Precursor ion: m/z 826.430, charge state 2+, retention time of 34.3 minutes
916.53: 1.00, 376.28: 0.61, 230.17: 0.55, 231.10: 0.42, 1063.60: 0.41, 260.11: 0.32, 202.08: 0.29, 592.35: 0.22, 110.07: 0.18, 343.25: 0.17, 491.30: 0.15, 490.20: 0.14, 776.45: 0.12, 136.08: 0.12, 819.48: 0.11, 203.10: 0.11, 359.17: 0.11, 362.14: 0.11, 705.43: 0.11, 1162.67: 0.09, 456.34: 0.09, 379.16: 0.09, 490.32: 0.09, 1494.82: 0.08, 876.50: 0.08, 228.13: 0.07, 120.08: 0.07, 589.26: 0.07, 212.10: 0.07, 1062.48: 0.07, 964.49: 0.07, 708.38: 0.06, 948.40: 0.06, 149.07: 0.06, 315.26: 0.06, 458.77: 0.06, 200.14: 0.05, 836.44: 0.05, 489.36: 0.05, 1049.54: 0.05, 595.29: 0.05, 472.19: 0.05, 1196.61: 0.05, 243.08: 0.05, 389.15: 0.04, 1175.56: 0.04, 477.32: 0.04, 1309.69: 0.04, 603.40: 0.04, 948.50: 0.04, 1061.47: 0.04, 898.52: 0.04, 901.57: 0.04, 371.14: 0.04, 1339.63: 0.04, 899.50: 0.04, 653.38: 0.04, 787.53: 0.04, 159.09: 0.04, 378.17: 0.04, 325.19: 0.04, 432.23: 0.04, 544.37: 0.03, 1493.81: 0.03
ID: TEMQVFPNLTDK(+229.16)
ID confidence: 99%
Molecular formula: C70[13C]4H119N16[15N]O23S; Monoisotopic mass: 1650.8490 Da; Explained intensity: 67%; Precursor neutral mass: 1650.845 Da; Residues whose order the peaks leave open: T1-E2
Interpreted peaks:
916.53: 1.00 [y6], 376.28: 0.61 [y1], 230.17: 0.55 [cleaved tag], 231.10: 0.42 [b2], 1063.60: 0.41 [y7], 260.11: 0.32 [int. MQ], 202.08: 0.29 [?], 592.35: 0.22 [y3], 110.07: 0.18 [?], 343.25: 0.17 [?], 491.30: 0.15 [y2], 490.20: 0.14 [b4], 776.45: 0.12 [?], 136.08: 0.12 [?], 819.48: 0.11 [y5], 203.10: 0.11 [a2], 359.17: 0.11 [int. MQV], 362.14: 0.11 [b3], 705.43: 0.11 [y4], 1162.67: 0.09 [y8], 456.34: 0.09 [?], 379.16: 0.09 [?], 490.32: 0.09 [?], 1494.82: 0.08 [?], 876.50: 0.08 [?], 228.13: 0.07 [int. QV], 120.08: 0.07 [Imm-F], 589.26: 0.07 [b5], 212.10: 0.07 [int. PN], 1062.48: 0.07 [?], 964.49: 0.07 [?], 708.38: 0.06 [?], 948.40: 0.06 [?], 149.07: 0.06 [?], 315.26: 0.06 [?], 458.77: 0.06 [y6++], 200.14: 0.05 [int. QV-CO], 836.44: 0.05 [?], 489.36: 0.05 [?], 1049.54: 0.05 [?], 595.29: 0.05 [?], 472.19: 0.05 [b4-H2O], 1196.61: 0.05 [?], 243.08: 0.05 [?], 389.15: 0.04 [int. EMQ], 1175.56: 0.04 [?], 477.32: 0.04 [?], 1309.69: 0.04 [?], 603.40: 0.04 [?], 948.50: 0.04 [?], 1061.47: 0.04 [?], 898.52: 0.04 [y6-H2O], 901.57: 0.04 [?], 371.14: 0.04 [int. EMQ-H2O], 1339.63: 0.04 [?], 899.50: 0.04 [y6-NH3], 653.38: 0.04 [?], 787.53: 0.04 [?], 159.09: 0.04 [?], 378.17: 0.04 [?], 325.19: 0.04 [int. PNL], 432.23: 0.04 [?], 544.37: 0.03 [?], 1493.81: 0.03 [?]

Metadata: Sample from Chryseobacterium sp. P567. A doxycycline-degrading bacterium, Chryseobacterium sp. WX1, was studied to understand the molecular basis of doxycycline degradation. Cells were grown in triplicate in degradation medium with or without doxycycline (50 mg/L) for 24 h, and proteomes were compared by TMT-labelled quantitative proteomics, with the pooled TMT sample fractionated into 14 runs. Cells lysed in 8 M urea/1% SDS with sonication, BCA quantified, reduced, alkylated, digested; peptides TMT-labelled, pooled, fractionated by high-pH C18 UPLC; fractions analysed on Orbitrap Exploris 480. Sample conditions: strain: WX1; material: cells; time: 24 h; medium: doxycycline degradation medium. Digest: trypsin. Mass spectrometer: Orbitrap Exploris 480. Fragmentation method: HCD.